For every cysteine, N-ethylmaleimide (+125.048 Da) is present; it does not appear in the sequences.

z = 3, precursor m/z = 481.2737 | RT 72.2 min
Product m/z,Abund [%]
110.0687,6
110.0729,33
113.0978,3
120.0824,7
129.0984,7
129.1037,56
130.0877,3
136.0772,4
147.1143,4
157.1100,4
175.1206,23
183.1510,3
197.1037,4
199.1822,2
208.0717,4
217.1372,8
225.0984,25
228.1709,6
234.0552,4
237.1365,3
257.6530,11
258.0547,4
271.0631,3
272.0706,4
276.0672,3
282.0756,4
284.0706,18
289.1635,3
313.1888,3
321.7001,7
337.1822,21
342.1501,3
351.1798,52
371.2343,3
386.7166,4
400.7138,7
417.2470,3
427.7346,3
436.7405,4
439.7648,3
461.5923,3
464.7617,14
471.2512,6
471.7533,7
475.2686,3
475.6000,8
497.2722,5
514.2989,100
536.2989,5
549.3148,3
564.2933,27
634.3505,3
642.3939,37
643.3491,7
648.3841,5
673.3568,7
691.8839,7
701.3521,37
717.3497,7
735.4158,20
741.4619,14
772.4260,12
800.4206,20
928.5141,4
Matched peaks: 175.1206 (y1); 417.2470 (y3); 514.2989 (y4); 257.6530 (y4++); 642.3939 (y5); 321.7001 (y5++); 741.4619 (y6); 371.2343 (y6++); 439.7648 (y7++); 564.2933 (b4); 701.3521 (b5); 351.1798 (b5++); 800.4206 (b6); 400.7138 (b6++); 928.5141 (b7); 464.7617 (b7++); 634.3505 (b10++); 157.1100 (y1-H2O); 497.2722 (y4-NH3); 313.1888 (y5-NH3++); 237.1365 (b2-NH3); 536.2989 (a4); 673.3568 (a5); 772.4260 (a6); 475.2686 (p-H2O+++); 475.6000 (p-NH3+++); 228.1709 (int. VK); 110.0729 (imm(H)); 120.0824 (imm(F)); 136.0772 (imm(Y))
Plausible peptides:
  RPYFHVKPLER (prob. 99%)
Molecular formula: C68H104N20O15
Theoretical neutral mass: 1440.7990 Da
Precursor mass error: +0.2 ppm
Intensity explained: 63%
Neutral mass: 1440.799 Da
Residues whose order the peaks leave open: R1-F4, L9-E10

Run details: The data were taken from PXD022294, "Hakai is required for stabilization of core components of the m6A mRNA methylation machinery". Sampled organism(s): Drosophila melanogaster. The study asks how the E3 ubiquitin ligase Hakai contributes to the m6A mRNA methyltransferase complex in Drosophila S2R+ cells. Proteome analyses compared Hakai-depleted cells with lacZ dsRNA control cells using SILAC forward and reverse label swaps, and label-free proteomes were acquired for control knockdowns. The proteins had been digested by trypsin. How were the spectra acquired? On Q Exactive Plus, using HCD.